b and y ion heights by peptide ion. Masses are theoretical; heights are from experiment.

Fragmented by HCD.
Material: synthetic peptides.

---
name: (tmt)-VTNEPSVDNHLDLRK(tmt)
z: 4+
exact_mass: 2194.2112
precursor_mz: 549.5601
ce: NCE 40
mzs: [323.234,329.239,376.276,430.286,437.290,505.819,508.289,544.329,562.841,620.354,645.461,669.888,673.372,713.404,761.931,857.457]
intensities: [92,54,86,41,8,14,5,100,55,43,9,30,74,44,27,11]
assignment: ["y3++","b1+","y1+","b2+","y5++","y6++","y11+++","b3+","y7++","y8++","y3+","y9++","b4+","y10++","y11++","b6+"]

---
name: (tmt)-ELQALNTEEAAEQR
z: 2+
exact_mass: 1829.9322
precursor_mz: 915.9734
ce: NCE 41
mzs: [175.119,303.178,359.213,432.220,467.217,472.297,503.257,574.294,600.355,671.393,703.337,784.477,832.380,898.520,933.427,999.567,1047.470,1128.610,1160.554,1231.591,1257.652,1359.650,1472.734,1656.828]
intensities: [42,55,100,4,1,40,7,21,57,39,10,17,3,9,4,2,4,2,4,4,2,2,3,1]
assignment: ["y1+","y2+","b1+","y3+","y8++","b2+","y4+","y5+","b3+","b4+","y6+","b5+","y7+","b6+","y8+","b7+","y9+","b8+","y10+","y11+","b9+","y12+","y13+","b13+"]

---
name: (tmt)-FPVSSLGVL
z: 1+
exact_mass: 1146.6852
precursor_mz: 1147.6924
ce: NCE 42
mzs: [231.170,377.239,474.291,573.360,660.392,747.424,860.508,917.529]
intensities: [1,100,23,13,16,10,2,3]
assignment: ["y2+","b1+","b2+","b3+","b4+","b5+","b6+","b7+"]

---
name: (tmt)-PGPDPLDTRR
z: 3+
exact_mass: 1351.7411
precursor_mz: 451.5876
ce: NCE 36
mzs: [175.119,216.638,274.151,330.693,379.219,384.244,432.268,485.259,513.770,547.295,589.822,596.324,660.379,693.377,757.432,806.461,921.488]
intensities: [28,47,5,4,100,19,7,1,1,7,1,75,3,1,4,1,5]
assignment: ["y1+","y3++","y4++","y5++","y6++","b2+","y3+","y8++","y9++","y4+","b9++","b4+","y5+","b5+","y6+","b6+","b7+"]

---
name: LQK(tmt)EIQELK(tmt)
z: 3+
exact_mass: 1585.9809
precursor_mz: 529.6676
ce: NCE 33
mzs: [242.150,245.184,300.208,364.729,373.734,376.276,421.271,485.300,489.360,549.821,599.408,618.402,673.426,728.450,737.456,746.461,841.534,859.545]
intensities: [27,3,26,67,3,67,10,5,52,6,10,68,42,48,3,100,15,10]
assignment: ["b2+","y2++","b3++","b4++","y4++","y1+","b5++","b6++","y2+","b7++","b3+","y3+","y7++","b4+","y8++","y4+","b5+","y5+"]

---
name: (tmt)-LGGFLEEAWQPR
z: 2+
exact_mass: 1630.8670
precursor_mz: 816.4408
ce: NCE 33
mzs: [175.119,272.172,343.254,400.230,400.276,457.297,586.310,604.366,657.347,717.450,786.389,846.492,915.432,975.535,1028.516,1046.572,1175.584,1232.651,1289.627,1360.710]
intensities: [21,60,100,14,24,22,13,37,70,29,47,48,17,56,17,63,11,33,69,22]
assignment: ["y1+","y2+","b1+","y3+","b2+","b3+","y4+","b4+","y5+","b5+","y6+","b6+","y7+","b7+","y8+","b8+","y9+","b9+","y11+","b10+"]

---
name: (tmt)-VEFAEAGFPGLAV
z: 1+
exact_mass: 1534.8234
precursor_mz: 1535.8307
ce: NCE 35
mzs: [189.123,302.207,329.239,456.282,458.281,603.350,605.350,676.387,805.429,876.466,933.488,1080.556,1234.631]
intensities: [2,1,40,12,85,3,63,59,100,55,95,23,4]
assignment: ["y2+","y3+","b1+","y5+","b2+","y6+","b3+","b4+","b5+","b6+","b7+","b8+","b10+"]

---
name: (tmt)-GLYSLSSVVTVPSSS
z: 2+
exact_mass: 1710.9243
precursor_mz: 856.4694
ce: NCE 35
mzs: [193.082,280.114,377.167,400.276,476.235,563.339,650.371,763.455,775.420,850.487,937.519,1036.588,1135.656,1236.704]
intensities: [10,13,100,11,3,17,42,30,4,31,58,45,32,16]
assignment: ["y2+","y3+","y4+","b2+","y5+","b3+","b4+","b5+","y8+","b6+","b7+","b8+","b9+","b10+"]

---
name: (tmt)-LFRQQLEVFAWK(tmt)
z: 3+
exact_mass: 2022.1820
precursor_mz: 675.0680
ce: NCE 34
mzs: [281.681,317.200,323.716,343.254,376.276,387.745,390.734,451.774,490.323,508.316,562.355,572.837,622.372,633.392,646.424,695.906,731.424,767.441,780.461,824.464,840.975,879.529,902.541,1008.572,1015.625,1121.656,1144.668,1243.736,1390.804,1461.842]
intensities: [6,3,12,11,60,12,4,13,5,12,68,100,62,55,3,44,32,1,32,5,7,12,1,5,1,2,5,3,1,1]
assignment: ["y2++","y3++","b3++","b1+","y1+","b4++","y4++","b5++","b2+","b6++","y2+","b7++","b8++","y3+","b3+","b9++","b10++","y10++","y4+","b11++","y11++","y5+","b5+","y6+","b6+","y7+","b7+","b8+","b9+","b10+"]

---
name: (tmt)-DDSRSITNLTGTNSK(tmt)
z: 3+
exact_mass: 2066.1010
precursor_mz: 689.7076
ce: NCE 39
mzs: [345.197,352.182,376.276,395.698,452.240,460.224,463.308,502.764,547.256,559.786,577.351,616.328,666.852,678.398,695.362,703.357,735.420,745.886,802.908,804.449,836.468,846.424,861.963,903.473,949.552,1004.521,1063.594,1118.564,1164.642,1277.726]
intensities: [26,25,39,13,4,100,48,8,7,58,43,21,10,23,11,4,69,11,10,77,55,10,18,4,10,3,5,8,3,3]
assignment: ["b1+","b4++","y1+","b5++","b6++","b2+","y2+","b7++","b3+","b8++","y3+","b9++","b10++","y4+","b11++","b4+","y5+","b12++","b13++","y13++","y6+","b14++","y14++","b6+","y7+","b7+","y8+","b8+","y9+","y10+"]